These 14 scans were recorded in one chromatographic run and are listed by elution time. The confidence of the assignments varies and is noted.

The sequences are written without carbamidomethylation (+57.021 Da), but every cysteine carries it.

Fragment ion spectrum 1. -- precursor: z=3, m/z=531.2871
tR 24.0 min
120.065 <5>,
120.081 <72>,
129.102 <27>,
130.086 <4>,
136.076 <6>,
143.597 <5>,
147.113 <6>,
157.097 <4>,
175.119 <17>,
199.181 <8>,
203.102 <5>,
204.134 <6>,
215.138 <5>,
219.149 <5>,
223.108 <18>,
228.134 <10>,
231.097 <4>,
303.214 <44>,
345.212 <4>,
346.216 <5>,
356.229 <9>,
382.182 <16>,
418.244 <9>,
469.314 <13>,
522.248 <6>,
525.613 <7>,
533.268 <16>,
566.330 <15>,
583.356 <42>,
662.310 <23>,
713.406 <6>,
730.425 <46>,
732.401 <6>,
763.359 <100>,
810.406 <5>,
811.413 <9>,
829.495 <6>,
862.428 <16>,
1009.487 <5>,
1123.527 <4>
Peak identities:
- 175.119: y1
- 303.214: y2
- 418.244: y3
- 533.268: y4
- 662.310: y5
- 763.359: y6
- 382.182: y6++
- 862.428: y7
- 1009.487: y8
- 356.229: b4
- 469.314: b5
- 583.356: b6
- 730.425: b7
- 829.495: b8
- 143.597: y2-NH3++
- 566.330: b6-NH3
- 525.613: p-NH3+++
- 129.102: int GV-CO
- 157.097: int GV
- 203.102: int TE-CO
- 228.134: int IN
- 231.097: int TE
- 120.081: imm F
First choice: KGVAINFVTEDDKR
Probability: 99%
Close rivals: none
Molecular formula: C69H114N20O23
Precursor error: +1.8 ppm
Protein's organism: Psylliodes chrysocephalus

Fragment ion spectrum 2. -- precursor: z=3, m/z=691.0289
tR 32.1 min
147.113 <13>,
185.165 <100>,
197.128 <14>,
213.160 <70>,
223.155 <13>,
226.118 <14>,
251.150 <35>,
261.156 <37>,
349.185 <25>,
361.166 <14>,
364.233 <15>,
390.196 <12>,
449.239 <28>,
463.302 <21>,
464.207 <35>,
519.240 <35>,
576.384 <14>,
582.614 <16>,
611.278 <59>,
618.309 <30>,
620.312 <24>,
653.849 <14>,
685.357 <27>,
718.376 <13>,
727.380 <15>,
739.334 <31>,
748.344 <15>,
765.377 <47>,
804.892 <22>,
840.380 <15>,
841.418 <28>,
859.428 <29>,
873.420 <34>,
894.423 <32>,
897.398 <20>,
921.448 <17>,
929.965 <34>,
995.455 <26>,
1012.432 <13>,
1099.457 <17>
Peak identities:
- 147.113: y1
- 261.156: y2
- 390.196: y3
- 519.240: y4
- 618.309: y5
- 765.377: y6
- 894.423: y7
- 995.455: y8
- 748.344: y12++
- 804.892: y13++
- 873.420: y14++
- 582.614: y14+++
- 929.965: y15++
- 620.312: y15+++
- 213.160: b2
- 463.302: b4
- 576.384: b5
- 653.849: b11++
- 727.380: b12++
- 739.334: y12-H2O++
- 921.448: y15-NH3++
- 718.376: b12-H2O++
- 185.165: a2
- 685.357: p-NH3+++
- 223.155: int LH-CO
- 251.150: int LH
- 364.233: int LHI
First choice: IVLHIKEDQTEFVEENK
Probability: 99%
Close rivals: none
Molecular formula: C92H147N23O31
Precursor error: +0.7 ppm
Protein's organism: Psylliodes chrysocephalus

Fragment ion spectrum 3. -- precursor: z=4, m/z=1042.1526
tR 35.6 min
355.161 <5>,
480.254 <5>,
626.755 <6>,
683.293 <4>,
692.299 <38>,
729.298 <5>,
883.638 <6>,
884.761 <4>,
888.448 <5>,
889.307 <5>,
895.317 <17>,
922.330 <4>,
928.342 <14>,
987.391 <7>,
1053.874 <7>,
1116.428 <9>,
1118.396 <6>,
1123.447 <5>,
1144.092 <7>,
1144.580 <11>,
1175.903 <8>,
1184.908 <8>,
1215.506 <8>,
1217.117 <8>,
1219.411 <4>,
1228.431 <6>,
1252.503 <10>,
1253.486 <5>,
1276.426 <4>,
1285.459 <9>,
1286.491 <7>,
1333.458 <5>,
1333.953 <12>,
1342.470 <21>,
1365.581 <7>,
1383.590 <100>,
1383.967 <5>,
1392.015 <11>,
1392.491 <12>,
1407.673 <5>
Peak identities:
- 729.298: y6
- 987.391: y8
- 1116.428: y9
- 1215.506: y10
- 1383.590: y12
- 692.299: y12++
- 1184.908: b21++
- 1228.431: b22++
- 1285.459: b23++
- 1342.470: b24++
- 895.317: b24+++
- 1392.015: b25++
- 928.342: b25+++
- 1365.581: y12-H2O
- 683.293: y12-H2O++
- 355.161: b4-H2O
- 1053.874: b19-H2O++
- 1118.396: b20-H2O++
- 1175.903: b21-H2O++
- 1219.411: b22-H2O++
- 1276.426: b23-H2O++
- 1333.458: b24-H2O++
- 1333.953: b24-NH3++
First choice: EAATSDDDKKEDDDDEDDDEDSNNVPAVEEETDHDEL
Probability: 90%
Close rivals: none
Molecular formula: C162H241N43O86
Precursor error: +0.1 ppm
Protein's organism: Psylliodes chrysocephalus

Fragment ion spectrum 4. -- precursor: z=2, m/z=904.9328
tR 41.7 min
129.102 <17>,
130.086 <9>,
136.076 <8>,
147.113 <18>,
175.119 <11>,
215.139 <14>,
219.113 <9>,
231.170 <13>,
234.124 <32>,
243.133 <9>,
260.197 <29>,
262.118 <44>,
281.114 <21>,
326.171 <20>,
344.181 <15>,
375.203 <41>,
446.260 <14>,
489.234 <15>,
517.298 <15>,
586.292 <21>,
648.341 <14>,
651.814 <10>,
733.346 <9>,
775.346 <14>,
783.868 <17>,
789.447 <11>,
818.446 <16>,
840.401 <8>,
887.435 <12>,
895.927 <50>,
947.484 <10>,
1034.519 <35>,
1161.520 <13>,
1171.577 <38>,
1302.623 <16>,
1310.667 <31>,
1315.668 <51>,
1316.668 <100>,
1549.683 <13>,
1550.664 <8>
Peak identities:
- 147.113: y1
- 260.197: y2
- 446.260: y4
- 517.298: y5
- 648.341: y6
- 818.446: y8
- 947.484: y9
- 1034.519: y10
- 1171.577: y11
- 586.292: y11++
- 1302.623: y12
- 651.814: y12++
- 733.346: y13++
- 783.868: y14++
- 840.401: y15++
- 243.133: b2
- 344.181: b3
- 775.346: b6
- 1161.520: b10
- 1549.683: b14
- 129.102: y1-H2O
- 130.086: y1-NH3
- 326.171: b3-H2O
- 489.234: b4-H2O
- 215.139: a2
- 895.927: p-H2O++
- 136.076: imm Y
First choice: ELTYMHSEGIMAGELK
Probability: 99%
Close rivals: none
Molecular formula: C78H125N19O26S2
Precursor error: +1.4 ppm
Protein's organism: Psylliodes chrysocephalus

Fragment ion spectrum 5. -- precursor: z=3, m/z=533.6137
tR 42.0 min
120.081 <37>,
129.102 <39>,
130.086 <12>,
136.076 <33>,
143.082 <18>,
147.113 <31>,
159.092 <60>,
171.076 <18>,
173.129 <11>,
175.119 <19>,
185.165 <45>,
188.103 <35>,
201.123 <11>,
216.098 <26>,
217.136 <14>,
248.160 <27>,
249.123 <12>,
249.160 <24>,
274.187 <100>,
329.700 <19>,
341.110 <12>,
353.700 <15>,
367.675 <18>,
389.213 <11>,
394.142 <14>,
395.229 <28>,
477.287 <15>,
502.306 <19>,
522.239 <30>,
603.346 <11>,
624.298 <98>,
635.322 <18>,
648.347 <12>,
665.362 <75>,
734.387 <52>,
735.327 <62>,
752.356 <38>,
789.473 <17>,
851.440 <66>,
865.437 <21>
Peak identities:
- 147.113: y1
- 248.160: y2
- 395.229: y3
- 624.298: y6
- 752.356: y7
- 865.437: y8
- 603.346: b5
- 734.387: b6
- 129.102: y1-H2O
- 130.086: y1-NH3
- 735.327: y7-NH3
- 367.675: y7-H2O++
- 185.165: a2
- 394.142: int DFM
- 522.239: int KDFM
- 120.081: imm F
First choice: VIKDFMIQGGDFTK
Probability: 99%
Close rivals: none
Molecular formula: C73H115N17O21S
Precursor error: +1.2 ppm
Protein's organism: Psylliodes chrysocephalus

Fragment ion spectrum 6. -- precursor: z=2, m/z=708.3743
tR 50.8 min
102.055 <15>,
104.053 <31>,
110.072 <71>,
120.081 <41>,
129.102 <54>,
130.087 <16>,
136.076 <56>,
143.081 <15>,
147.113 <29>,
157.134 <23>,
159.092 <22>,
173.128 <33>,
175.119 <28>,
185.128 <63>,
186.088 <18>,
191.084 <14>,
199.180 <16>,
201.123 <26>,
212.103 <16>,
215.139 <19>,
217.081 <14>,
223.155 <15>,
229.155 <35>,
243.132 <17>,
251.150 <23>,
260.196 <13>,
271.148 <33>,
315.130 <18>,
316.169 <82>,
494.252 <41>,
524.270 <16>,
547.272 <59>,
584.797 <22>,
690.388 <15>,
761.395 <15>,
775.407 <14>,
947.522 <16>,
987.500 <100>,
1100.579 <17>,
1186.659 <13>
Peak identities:
- 147.113: y1
- 547.272: y5
- 987.500: y9
- 494.252: y9++
- 1100.579: y10
- 185.128: b2
- 316.169: b3
- 129.102: y1-H2O
- 130.087: y1-NH3
- 157.134: a2
- 215.139: int TI
- 102.055: imm E
- 104.053: imm M
First choice: ALMLPETIPTSDK
Probability: 95%
Close rivals: none
Molecular formula: C62H106N14O21S
Precursor error: -2.6 ppm
Protein's organism: Psylliodes chrysocephalus

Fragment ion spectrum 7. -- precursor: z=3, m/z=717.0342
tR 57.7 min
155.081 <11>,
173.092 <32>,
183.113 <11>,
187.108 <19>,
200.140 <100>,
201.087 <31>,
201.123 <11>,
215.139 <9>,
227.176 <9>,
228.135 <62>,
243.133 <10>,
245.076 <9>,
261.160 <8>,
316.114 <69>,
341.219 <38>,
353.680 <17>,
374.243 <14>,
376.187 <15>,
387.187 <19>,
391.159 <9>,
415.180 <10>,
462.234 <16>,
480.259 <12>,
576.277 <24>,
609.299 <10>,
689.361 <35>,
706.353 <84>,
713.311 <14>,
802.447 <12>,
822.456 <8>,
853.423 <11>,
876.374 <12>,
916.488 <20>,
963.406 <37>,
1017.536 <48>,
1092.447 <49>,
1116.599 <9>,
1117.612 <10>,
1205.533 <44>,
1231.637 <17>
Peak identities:
- 480.259: y4
- 609.299: y5
- 706.353: y6
- 353.680: y6++
- 853.423: y7
- 822.456: b7-NH3
First choice: QALYHLLQTNNFPEFTGR
Probability: 60%
Close rivals: none
Apparently also in the isolation window: AEDVTNILNWEK, 2+, precursor 716.36. Ions: b2 201.087, b3 316.114, b4 415.180, y3 462.234, y4 576.277, y5 689.361, y6 802.447, y7 916.488, y8 1017.536, y9 1116.599, y10 1231.637

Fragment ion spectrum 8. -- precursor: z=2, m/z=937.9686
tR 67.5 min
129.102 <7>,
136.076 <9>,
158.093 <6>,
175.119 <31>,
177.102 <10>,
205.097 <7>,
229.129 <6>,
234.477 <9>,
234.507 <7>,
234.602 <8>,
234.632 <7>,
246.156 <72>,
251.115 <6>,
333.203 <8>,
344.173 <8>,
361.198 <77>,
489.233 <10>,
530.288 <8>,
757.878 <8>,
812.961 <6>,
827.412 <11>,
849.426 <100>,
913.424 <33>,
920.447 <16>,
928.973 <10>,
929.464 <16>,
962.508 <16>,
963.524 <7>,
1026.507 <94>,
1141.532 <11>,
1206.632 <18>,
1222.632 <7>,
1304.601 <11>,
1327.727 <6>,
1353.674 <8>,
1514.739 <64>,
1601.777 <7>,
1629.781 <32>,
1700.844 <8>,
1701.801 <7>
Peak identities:
- 175.119: y1
- 246.156: y2
- 913.424: y7
- 1026.507: y8
- 1141.532: y9
- 1304.601: y10
- 1514.739: y12
- 757.878: y12++
- 205.097: b2
- 361.198: b3
- 849.426: b7
- 962.508: b8
- 530.288: b9++
- 1222.632: b10
- 1353.674: b11
- 1629.781: b13
- 158.093: y1-NH3
- 229.129: y2-NH3
- 827.412: y13-NH3++
- 344.173: b3-NH3
- 177.102: a2
- 333.203: a3
- 1601.777: a13
- 928.973: p-H2O++
- 929.464: p-NH3++
- 489.233: int PLYD
- 136.076: imm Y
First choice: GFRPLYDIPYMFEAR
Probability: 99%
Close rivals: none
Molecular formula: C89H127N21O22S
Precursor error: +2.2 ppm
Protein's organism: Psylliodes chrysocephalus

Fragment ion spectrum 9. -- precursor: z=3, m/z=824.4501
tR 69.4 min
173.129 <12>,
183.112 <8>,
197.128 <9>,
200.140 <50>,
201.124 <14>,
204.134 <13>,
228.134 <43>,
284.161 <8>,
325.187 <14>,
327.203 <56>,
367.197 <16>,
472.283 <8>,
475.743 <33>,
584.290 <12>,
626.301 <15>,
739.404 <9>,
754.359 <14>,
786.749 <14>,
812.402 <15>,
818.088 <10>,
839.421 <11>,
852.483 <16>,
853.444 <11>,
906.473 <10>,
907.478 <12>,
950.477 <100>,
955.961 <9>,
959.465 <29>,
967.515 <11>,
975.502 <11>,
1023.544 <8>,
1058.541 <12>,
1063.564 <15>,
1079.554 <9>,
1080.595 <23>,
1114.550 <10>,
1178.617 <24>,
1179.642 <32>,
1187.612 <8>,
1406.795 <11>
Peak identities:
- 472.283: y4
- 975.502: y8
- 1023.544: y18++
- 1179.642: y21++
- 786.749: y21+++
- 584.290: y5-NH3
First choice: IPSQGTLYLTATHLIFNEPEVK
Probability: 35%
Close rivals: FVKPVIPGETLKVDMWREGNR, probability 10%

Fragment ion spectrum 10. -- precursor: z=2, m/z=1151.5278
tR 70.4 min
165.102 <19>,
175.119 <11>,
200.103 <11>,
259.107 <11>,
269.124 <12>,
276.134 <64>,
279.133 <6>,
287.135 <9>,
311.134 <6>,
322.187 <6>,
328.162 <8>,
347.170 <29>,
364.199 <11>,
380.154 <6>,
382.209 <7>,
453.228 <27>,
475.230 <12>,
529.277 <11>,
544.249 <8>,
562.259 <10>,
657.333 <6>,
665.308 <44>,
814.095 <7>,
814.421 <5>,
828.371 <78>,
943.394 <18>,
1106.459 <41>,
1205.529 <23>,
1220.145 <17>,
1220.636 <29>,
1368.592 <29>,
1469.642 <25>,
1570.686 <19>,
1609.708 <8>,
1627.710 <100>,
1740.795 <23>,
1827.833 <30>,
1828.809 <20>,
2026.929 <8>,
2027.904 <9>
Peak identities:
- 175.119: y1
- 322.187: y2
- 453.228: y3
- 665.308: y5
- 828.371: y6
- 943.394: y7
- 1106.459: y8
- 1205.529: y9
- 1368.592: y10
- 1469.642: y11
- 1570.686: y12
- 1627.710: y13
- 1740.795: y14
- 1827.833: y15
- 2026.929: y17
- 276.134: b2
- 347.170: b3
- 475.230: b4
- 562.259: b5
- 1609.708: y13-H2O
- 259.107: b2-NH3
- 544.249: b5-H2O
- 657.333: b6-H2O
- 200.103: int QA
- 269.124: int AQS-H2O
- 287.135: int AQS
- 328.162: int QAQ
First choice: FQAQSIGTTYVYDYPDMFR
Probability: 99%
Close rivals: none
Molecular formula: C106H148N24O32S
Precursor error: -0.1 ppm
Protein's organism: Psylliodes chrysocephalus

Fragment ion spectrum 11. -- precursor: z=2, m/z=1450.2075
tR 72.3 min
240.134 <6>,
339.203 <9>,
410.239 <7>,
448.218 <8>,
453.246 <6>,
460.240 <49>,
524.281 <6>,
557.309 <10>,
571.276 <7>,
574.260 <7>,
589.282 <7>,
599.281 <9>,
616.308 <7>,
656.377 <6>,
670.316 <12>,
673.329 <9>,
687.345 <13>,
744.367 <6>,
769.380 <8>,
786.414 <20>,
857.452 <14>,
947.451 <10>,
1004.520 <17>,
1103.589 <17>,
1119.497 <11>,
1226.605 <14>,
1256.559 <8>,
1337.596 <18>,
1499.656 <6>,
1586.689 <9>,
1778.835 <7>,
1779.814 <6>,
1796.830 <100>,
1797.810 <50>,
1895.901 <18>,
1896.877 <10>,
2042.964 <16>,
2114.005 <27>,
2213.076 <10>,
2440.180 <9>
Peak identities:
- 460.240: y4
- 589.282: y5
- 947.451: y8
- 1119.497: y10
- 1256.559: y11
- 1499.656: y13
- 1586.689: y14
- 1796.830: y16
- 1895.901: y17
- 2042.964: y18
- 2114.005: y19
- 2213.076: y20
- 1226.605: y23++
- 448.218: b4
- 616.308: b6
- 687.345: b7
- 786.414: b8
- 857.452: b9
- 1004.520: b10
- 1103.589: b11
- 2440.180: b23
- 571.276: y5-H2O
- 1779.814: y16-NH3
- 599.281: b6-NH3
- 670.316: b7-NH3
- 240.134: int PAA
- 339.203: int PAAV
- 410.239: int PAAVA
- 557.309: int PAAVAF
First choice: IGYNPAAVAFVPISGWHGDNMLEPSEK
Probability: 99%
Close rivals: none
Molecular formula: C132H195N33O39S
Precursor error: -0.2 ppm
Protein's organism: Psylliodes chrysocephalus

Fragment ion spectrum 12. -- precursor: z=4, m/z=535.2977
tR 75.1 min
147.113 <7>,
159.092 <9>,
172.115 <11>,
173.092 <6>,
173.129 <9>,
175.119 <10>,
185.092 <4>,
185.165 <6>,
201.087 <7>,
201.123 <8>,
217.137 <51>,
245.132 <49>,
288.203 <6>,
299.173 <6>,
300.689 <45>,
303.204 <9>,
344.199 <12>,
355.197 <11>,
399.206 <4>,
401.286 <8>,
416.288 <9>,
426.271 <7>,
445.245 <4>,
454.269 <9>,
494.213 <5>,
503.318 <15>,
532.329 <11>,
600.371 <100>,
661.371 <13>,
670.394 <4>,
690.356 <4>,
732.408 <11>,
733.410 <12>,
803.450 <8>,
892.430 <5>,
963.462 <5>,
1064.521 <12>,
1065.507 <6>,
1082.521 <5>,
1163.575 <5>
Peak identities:
- 147.113: y1
- 303.204: y3
- 416.288: y4
- 503.318: y5
- 600.371: y6
- 300.689: y6++
- 245.132: b2
- 344.199: b3
- 445.245: b4
- 217.137: a2
- 173.092: int TA
- 173.129: int VT-CO
- 185.092: int PS
- 201.123: int VT
- 355.197: int PSLG
- 454.269: int PSLGV
- 159.092: imm W
First choice: MLVTAADVIHSWTIPSLGVK
Probability: 90%
Close rivals: none
Molecular formula: C98H160N24O27S
Precursor error: +0.5 ppm
Protein's organism: Psylliodes chrysocephalus
Apparently also in the isolation window: QVLVSAAEAAEMILR, 3+, precursor 534.30. Ions: y1 175.119, y2 288.203, y3 401.286, y4 532.329, y5 661.371, y6 732.408

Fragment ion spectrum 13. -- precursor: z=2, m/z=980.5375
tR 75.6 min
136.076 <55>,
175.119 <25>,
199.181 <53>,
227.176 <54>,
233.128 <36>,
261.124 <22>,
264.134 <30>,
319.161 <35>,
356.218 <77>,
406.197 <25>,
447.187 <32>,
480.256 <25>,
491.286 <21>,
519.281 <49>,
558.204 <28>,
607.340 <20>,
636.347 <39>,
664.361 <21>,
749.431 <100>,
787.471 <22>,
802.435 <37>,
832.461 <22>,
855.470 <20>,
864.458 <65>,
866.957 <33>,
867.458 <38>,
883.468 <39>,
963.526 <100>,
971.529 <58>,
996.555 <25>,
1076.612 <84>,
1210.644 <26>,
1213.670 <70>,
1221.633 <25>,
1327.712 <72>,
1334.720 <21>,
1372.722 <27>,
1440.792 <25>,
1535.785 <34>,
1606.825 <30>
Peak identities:
- 175.119: y1
- 480.256: y4
- 636.347: y6
- 749.431: y7
- 864.458: y8
- 963.526: y9
- 1076.612: y10
- 1213.670: y11
- 607.340: y11++
- 1327.712: y12
- 664.361: y12++
- 1440.792: y13
- 802.435: y14++
- 866.957: y15++
- 227.176: b2
- 356.218: b3
- 519.281: b4
- 883.468: b7
- 996.555: b8
- 1210.644: b10
- 199.181: a2
- 491.286: a4
- 855.470: a7
- 971.529: p-NH3++
- 406.197: int IEY
- 136.076: imm Y
- 867.458: y15++ 13C
First choice: IIEYLNHLVDLGVTGFR isolated at M+1
Probability: 90%
Close rivals: none
Molecular formula: C91H143N23O25

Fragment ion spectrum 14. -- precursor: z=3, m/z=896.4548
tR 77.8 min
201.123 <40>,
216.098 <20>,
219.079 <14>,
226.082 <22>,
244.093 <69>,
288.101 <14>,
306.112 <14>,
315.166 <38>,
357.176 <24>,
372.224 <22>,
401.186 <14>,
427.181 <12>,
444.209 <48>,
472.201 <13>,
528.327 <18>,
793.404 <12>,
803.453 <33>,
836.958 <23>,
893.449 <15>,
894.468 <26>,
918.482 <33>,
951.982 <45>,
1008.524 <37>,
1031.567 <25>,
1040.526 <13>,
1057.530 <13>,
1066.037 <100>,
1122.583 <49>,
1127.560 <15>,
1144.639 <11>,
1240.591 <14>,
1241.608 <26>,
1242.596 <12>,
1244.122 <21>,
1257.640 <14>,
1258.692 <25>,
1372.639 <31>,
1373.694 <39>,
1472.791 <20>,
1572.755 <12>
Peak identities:
- 372.224: y3
- 528.327: y4
- 803.453: y6
- 918.482: y7
- 1031.567: y8
- 1144.639: y9
- 1258.692: y10
- 1472.791: y12
- 836.958: y14++
- 894.468: y15++
- 951.982: y16++
- 1008.524: y17++
- 1066.037: y18++
- 1122.583: y19++
- 1244.122: y21++
- 201.123: b2
- 315.166: b3
- 444.209: b4
- 1057.530: y18-NH3++
- 427.181: b4-NH3
- 216.098: int NE-CO
- 226.082: int NE-H2O
- 244.093: int NE
- 357.176: int INE
- 472.201: int NEID
First choice: SINEIDIDDSIVDNLIDFQRPQK
Probability: 99%
Close rivals: none
Molecular formula: C116H187N31O42
Precursor error: -0.9 ppm
Protein's organism: Psylliodes chrysocephalus

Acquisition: Sample origin: Psylliodes chrysocephalus. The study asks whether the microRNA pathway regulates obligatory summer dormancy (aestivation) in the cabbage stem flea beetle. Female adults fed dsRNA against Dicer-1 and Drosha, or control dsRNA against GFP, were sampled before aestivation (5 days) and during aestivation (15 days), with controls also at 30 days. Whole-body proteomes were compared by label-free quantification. Sample conditions: material: whole body, adult females (pool of 4). Cleavage enzyme: trypsin. Mass spectrometer: Q Exactive. Fragmentation method: HCD.